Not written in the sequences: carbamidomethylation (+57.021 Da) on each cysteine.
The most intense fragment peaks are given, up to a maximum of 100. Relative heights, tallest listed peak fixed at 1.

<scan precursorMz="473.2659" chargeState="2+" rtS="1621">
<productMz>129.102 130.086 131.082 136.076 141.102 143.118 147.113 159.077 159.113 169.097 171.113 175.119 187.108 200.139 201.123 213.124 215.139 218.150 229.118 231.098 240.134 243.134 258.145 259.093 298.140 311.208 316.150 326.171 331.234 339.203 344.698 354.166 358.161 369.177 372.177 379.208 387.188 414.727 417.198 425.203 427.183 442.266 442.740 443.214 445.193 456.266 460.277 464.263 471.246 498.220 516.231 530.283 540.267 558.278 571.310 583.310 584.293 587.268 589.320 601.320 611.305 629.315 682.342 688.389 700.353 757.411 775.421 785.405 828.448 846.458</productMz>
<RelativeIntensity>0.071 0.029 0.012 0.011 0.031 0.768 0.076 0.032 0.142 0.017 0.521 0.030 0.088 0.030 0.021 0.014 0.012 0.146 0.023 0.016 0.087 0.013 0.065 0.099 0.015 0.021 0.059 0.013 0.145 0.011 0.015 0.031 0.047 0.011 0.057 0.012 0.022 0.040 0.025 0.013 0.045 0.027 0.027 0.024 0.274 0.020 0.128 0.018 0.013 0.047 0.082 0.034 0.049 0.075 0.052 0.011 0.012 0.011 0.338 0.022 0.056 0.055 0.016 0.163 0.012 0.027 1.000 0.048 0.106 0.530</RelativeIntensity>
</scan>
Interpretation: VASVEEIAK
Confidence: 0.99
Modifications: none
Molecular formula: C41H72N10O15
Calculated mass: 944.5179 Da
Mass error: -0.6 ppm
Explained intensity: 87%
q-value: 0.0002
Species: Sulfurospirillum multivorans
Neutral mass: 944.517 Da
Order not shown by the fragments: none
Assigned peaks:
y1-H2O	129.10
y1-NH3	130.09
internal-AS-CO	131.08
a2	143.12
y1	147.11
internal-AS	159.08
internal-SV-CO	159.11
internal-SV-H2O	169.10
b2	171.11
internal-SV	187.11
y2-H2O	200.14
y2-NH3	201.12
internal-EI-CO	215.14
y2	218.15
internal-VE	229.12
internal-EE-CO	231.10
b3-H2O	240.13
internal-EI	243.13
b3	258.15
internal-EE	259.09
internal-SVE-H2O	298.14
internal-SVE	316.15
y3	331.23
b4-H2O	339.20
y6++	344.70
internal-EEI-H2O	354.17
internal-VEE	358.16
internal-EEI	372.18
y7-H2O++	379.21
internal-ASVE	387.19
y8-H2O++	414.73
y4-H2O	442.27
internal-EEIA	443.21
internal-SVEE	445.19
y4	460.28
prec-H2O++	464.26
internal-VEEI	471.25
y5-H2O	571.31
y5	589.32
y6	688.39
y7-H2O	757.41
y7	775.42
y8-H2O	828.45
y8	846.46

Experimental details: The study covers Sulfurospirillum multivorans and Sulfurospirillum cavolei NBRC 109482. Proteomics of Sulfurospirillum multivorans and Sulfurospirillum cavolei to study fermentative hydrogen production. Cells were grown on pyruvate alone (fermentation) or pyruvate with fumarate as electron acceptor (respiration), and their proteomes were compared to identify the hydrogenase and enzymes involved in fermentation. Sample details: material: cells; extract: crude extract, short SDS gel cleanup. Proteolytic enzyme: trypsin. The peptide ions were fragmented by HCD; the mass spectrometer was Orbitrap Fusion.